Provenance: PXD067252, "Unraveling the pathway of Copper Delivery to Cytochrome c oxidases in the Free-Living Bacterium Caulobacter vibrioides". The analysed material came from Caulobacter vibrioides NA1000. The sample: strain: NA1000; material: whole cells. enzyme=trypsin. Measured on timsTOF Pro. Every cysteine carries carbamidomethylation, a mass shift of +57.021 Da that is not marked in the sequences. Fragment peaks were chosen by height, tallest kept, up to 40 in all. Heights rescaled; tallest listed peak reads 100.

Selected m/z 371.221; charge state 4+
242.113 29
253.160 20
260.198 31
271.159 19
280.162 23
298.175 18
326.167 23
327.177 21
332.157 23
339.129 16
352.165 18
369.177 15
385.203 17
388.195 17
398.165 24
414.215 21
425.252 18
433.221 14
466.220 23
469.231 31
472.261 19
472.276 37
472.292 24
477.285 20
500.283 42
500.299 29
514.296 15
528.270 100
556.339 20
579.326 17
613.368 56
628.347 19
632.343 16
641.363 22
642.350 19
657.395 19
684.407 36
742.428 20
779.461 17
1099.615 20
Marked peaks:
ion	m/z
y2	260.198
y4	472.276
y6	657.395
y10	1099.615
y11^2+	628.347
b5	641.363
a5	613.368
Assignment: LLREEIAGKPDLK 90%
Mods: none | Calculated mass: 1480.8613 Da | Intensity explained: 21% | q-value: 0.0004 | From protein: DUF3089 domain-containing protein (CCNA_01500, A0A0H3C6S2) | Organism: Caulobacter vibrioides | Order not shown by the fragments: I6-A7, G8-K9, P10-D11, L12-K13